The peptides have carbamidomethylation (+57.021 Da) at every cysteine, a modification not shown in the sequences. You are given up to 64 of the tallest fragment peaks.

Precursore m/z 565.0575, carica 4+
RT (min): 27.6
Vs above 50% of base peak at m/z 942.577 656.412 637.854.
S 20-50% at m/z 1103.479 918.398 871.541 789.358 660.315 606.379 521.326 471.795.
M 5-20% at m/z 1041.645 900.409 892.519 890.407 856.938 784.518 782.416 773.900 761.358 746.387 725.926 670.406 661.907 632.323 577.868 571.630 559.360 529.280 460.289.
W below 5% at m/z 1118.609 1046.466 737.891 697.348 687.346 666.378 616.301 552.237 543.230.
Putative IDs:
- AARETMEEQGLVASKPVAITR (99%)
PTMs: none
Monoisotopic mass: 2256.1896 Da
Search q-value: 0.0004
Neutral mass: 2256.201 Da
Ions assigned:
ion	m/z
y4	460.289
y9^2	471.795
y10^2	521.326
b5	529.280
y5	559.360
y11^2	577.868
y12^2	606.379
a6	632.323
y6	656.412
b6	660.315
y13^2	670.406
y14-H2O^2	725.926
b7	789.358
y8	871.541
a8	890.407
b8	918.398
y9	942.577
y10	1041.645
b9	1046.466
b10	1103.479

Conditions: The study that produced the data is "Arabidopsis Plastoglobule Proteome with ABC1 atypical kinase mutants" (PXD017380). Organism: Arabidopsis thaliana. The sample: strain: Col-0; time: 2.5 weeks growth; medium: soil, 16 hour photoperiod. The proteins underwent trypsin digestion. Acquisition was done on Q Exactive.